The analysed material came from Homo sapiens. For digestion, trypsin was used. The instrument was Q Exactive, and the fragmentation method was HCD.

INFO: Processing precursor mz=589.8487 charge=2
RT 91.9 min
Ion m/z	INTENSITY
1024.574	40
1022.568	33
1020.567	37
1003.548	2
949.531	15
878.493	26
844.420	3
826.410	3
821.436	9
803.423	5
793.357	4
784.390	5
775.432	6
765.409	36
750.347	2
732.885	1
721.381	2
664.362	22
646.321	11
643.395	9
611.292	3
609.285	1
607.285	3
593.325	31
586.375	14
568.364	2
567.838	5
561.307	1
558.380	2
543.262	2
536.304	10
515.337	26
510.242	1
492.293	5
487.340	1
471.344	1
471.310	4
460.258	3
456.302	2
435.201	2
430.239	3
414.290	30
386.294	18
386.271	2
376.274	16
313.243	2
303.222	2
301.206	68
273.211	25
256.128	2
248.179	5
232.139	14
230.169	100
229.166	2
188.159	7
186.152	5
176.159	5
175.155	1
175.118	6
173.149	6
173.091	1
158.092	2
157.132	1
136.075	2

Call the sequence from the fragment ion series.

In neutral form, the 2+ precursor at m/z 589.8487 has a mass of 1177.683 Da.

y ladder from the C-terminus, baseline water + proton = 19.018:
y1 376.274: +357.256 = K(+229.16)
y2 536.304: +160.030 = C(+57.02)
y3 593.325: +57.021 = G
y4 664.362: +71.037 = A
y5 765.409: +101.047 = T
y6 878.493: +113.084 = L/I
From the last y ion up to MH+: 300.20 = A with the terminal +229.16

b ions: N-terminus first, starting mass one proton (1.007):
b1 301.206: +300.199 = A with the terminal +229.16
b2 414.290: +113.084 = L/I
b3 515.337: +101.047 = T
b4 586.375: +71.038 = A
b5 643.395: +57.020 = G
b6 803.423: +160.028 = C(+57.02)
End of the b ladder to MH+ - H2O: 357.26 = K(+229.16)

Answer: the peptide is (+229.16)-AITAGC(+57.02)K(+229.16), with calculated mass 1177.689 Da. The mass differences alone cannot distinguish L from I.

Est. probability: 90%
Ion assignments:
ion	m/z
tag ion	230.169
b1	301.206
y5	765.409
y3	593.325
b2	414.290
y6	878.493
b3	515.337
a1	273.211
y4	664.362
a2	386.294
y1	376.274
b4	586.375
y2	536.304
b5	643.395
a6	775.432
b6	803.423
a4	558.380
b4-H2O	568.364
a3	487.340
internal-TA	173.091